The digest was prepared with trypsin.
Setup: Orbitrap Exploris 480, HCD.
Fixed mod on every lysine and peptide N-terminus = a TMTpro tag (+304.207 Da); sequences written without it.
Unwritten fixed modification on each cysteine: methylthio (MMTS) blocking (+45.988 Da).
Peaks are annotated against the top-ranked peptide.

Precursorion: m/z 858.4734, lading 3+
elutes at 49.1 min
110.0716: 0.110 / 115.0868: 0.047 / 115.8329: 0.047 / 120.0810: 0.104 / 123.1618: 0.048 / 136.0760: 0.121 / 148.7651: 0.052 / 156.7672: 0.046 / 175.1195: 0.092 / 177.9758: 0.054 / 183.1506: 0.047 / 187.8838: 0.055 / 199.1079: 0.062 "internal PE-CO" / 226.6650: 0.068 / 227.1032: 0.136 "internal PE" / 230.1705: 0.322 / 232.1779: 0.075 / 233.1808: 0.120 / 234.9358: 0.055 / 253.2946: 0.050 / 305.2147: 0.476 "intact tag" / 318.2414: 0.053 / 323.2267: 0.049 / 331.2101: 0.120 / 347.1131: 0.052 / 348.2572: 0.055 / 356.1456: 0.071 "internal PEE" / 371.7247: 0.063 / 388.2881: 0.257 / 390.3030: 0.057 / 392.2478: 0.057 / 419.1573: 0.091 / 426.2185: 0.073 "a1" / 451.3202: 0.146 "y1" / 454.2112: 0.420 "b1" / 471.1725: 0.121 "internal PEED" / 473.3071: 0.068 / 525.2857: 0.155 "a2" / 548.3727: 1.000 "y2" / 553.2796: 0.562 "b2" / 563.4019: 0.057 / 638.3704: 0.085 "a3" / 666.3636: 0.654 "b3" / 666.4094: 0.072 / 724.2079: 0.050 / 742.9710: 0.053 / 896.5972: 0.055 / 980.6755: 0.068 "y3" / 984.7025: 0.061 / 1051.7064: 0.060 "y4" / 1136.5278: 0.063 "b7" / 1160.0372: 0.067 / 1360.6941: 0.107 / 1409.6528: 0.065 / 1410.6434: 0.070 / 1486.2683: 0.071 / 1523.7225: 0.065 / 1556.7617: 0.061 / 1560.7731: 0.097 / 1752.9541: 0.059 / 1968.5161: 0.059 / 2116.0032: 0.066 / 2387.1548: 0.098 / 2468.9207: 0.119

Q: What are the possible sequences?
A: CVLPEEDSGELAKPK (confidence 0.99)

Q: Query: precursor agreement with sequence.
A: The error is -3.1 ppm relative to the theoretical m/z of 858.4760.

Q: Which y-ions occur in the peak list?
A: y1, y2, y3 and y4.